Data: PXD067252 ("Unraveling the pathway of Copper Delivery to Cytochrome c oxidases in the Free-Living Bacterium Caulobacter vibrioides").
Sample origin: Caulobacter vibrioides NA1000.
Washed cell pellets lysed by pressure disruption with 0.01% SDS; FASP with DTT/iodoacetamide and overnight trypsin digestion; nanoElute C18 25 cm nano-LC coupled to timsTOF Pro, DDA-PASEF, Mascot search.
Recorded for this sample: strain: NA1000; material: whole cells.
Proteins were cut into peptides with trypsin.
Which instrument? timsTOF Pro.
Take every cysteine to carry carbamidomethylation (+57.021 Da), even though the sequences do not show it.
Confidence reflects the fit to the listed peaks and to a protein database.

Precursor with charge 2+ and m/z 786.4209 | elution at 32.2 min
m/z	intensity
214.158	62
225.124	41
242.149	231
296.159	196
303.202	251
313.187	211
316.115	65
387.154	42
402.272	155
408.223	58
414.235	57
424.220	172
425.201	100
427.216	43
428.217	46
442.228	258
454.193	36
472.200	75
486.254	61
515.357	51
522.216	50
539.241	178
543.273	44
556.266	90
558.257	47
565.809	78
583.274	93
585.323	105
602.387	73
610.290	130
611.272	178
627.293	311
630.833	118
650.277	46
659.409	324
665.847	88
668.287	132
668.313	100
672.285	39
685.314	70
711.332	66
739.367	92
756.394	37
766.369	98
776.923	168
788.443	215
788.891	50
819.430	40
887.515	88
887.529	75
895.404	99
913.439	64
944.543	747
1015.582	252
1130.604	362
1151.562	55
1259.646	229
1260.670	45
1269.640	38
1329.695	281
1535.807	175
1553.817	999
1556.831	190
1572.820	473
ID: QIAEN(deam)AGVEGSIVVGK, 99%
Formula: C67H114N18O25
Monoisotopic mass: 1570.8203 Da
Bond coverage: 12 of 15
Organism: Caulobacter vibrioides
Measured neutral mass: 1570.827 Da
Ions assigned:
m/z 303.202: y3 +VGK
m/z 402.272: y4 +V
m/z 515.357: y5 +I
m/z 602.387: y6 +S
m/z 659.409: y7 +G
m/z 788.443: y8 +E
m/z 887.515: y9 +V
m/z 944.543: y10 +G
m/z 1015.582: y11 +A
m/z 1130.604: y12 +N(deam)
m/z 565.809: y12^2
m/z 1259.646: y13 +E
m/z 665.847: y14^2 +A
m/z 242.149: b2 +QI
m/z 313.187: b3 +A
m/z 442.228: b4 +E
m/z 685.314: b7 +N(deam)AG
m/z 913.439: b9 +VE
m/z 1269.640: b13
m/z 225.124: b2-17
m/z 296.159: b3-17
m/z 424.220: b4-18
m/z 425.201: b4-17
m/z 539.241: b5-18
m/z 610.290: b6-18
m/z 611.272: b6-17
m/z 668.287: b7-17
m/z 766.369: b8-18
m/z 895.404: b9-18
m/z 214.158: a2
m/z 414.235: a4
m/z 316.115: internal AEN(deam)
m/z 387.154: internal AEN(deam)A